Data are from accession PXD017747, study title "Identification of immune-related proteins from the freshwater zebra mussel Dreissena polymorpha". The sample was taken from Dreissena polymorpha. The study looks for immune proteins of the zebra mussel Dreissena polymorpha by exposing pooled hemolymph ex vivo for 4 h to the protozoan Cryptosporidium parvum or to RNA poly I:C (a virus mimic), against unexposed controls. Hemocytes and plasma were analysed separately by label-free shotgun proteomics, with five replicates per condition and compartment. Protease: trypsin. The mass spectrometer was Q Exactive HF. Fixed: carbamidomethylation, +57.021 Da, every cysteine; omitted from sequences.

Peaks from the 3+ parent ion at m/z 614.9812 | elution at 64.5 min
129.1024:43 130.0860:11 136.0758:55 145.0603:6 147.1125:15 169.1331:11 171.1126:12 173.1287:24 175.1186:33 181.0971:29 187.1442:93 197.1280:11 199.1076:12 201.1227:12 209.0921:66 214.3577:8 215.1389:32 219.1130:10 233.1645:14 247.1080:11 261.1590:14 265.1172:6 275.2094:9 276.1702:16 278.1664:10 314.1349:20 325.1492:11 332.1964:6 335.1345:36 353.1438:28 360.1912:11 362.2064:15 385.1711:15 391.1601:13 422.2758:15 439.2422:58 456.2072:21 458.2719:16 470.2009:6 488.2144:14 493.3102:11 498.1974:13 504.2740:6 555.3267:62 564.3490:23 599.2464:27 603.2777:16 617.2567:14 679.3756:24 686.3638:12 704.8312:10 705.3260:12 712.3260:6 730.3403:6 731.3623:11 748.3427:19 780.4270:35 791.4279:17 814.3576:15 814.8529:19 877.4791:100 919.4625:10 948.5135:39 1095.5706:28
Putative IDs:
1. EPGSYTLFAPTDAAFKK - 0.99
PTMs: none
Chemical formula: C86H127N19O26
Calculated monoisotopic mass: 1841.9200 Da
Precursor mass error: +1.0 ppm
Explained intensity: 66%
Backbone bonds with an ion: 10 of 16
Precursor neutral mass: 1841.922 Da
Stretches of unproven order: E1-L7
Explained peaks: 129.10 (y1-18) | 130.09 (y1-17) | 136.08 (immonium Y) | 145.06 (int GS) | 147.11 (y1) | 187.14 (int TL-28) | 197.13 (int TL-18) | 199.11 (a2) | 209.09 (b2-18) | 215.14 (int TL) | 219.11 (int FA) | 233.16 (int LF-28) | 247.11 (int YT-18) | 261.16 (int LF) | 265.12 (int YT) | 275.21 (y2) | 276.17 (int FK) | 314.13 (int PTD) | 332.20 (int LFA) | 353.14 (b4-18) | 362.21 (int TLF) | 385.17 (int APTD) | 422.28 (y3) | 439.24 (y8(2+)) | 456.21 (int PTDAA) | 493.31 (y4) | 564.35 (y5) | 603.28 (int PTDAAF) | 617.26 (b6-18) | 679.38 (y6) | 730.34 (b7-18) | 748.34 (b7) | 780.43 (y7) | 877.48 (y8) | 948.51 (y9) | 1095.57 (y10)